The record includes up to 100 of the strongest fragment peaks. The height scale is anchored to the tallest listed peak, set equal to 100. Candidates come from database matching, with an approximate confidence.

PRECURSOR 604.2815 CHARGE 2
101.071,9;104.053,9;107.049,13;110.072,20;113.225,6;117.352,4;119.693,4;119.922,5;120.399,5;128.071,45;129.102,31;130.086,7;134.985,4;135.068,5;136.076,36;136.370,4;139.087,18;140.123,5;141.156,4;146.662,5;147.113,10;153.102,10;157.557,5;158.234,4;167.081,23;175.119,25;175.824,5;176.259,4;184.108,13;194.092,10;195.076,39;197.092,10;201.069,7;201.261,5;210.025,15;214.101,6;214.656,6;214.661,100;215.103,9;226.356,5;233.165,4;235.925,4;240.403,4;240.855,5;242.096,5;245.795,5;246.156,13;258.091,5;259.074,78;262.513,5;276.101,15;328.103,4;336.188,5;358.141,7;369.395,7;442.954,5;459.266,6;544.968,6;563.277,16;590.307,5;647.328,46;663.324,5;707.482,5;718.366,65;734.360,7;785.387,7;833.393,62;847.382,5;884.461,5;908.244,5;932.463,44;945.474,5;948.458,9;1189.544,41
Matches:
1. QM[+15.9949]VDAGMNVAR (prob. 99%)
Chemical formula: C47H82N16O17S2
Calculated mass: 1206.5485 Da
Precursor error: -0.1 ppm
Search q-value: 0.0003
Species: Synechocystis sp.
Peak assignments: 259.074 [b2-NH3+], 718.366 [y7+], 833.393 [y8+], 647.328 [y6+], 932.463 [y9+], 175.119 [y1+], 276.101 [b2+], 246.156 [y2+], 104.053 [imm M], 101.071 [a1+], 358.141 [b3-NH3+], 459.266 [y4+], 590.307 [y5+], 258.091 [b2-H2O+]

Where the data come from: The biological material was derived from Synechocystis sp. PCC 6803. Proteolysis: trypsin. Mass spectrometer: Q Exactive HF. The software merged each recognised isotope cluster into one peak at charge 1.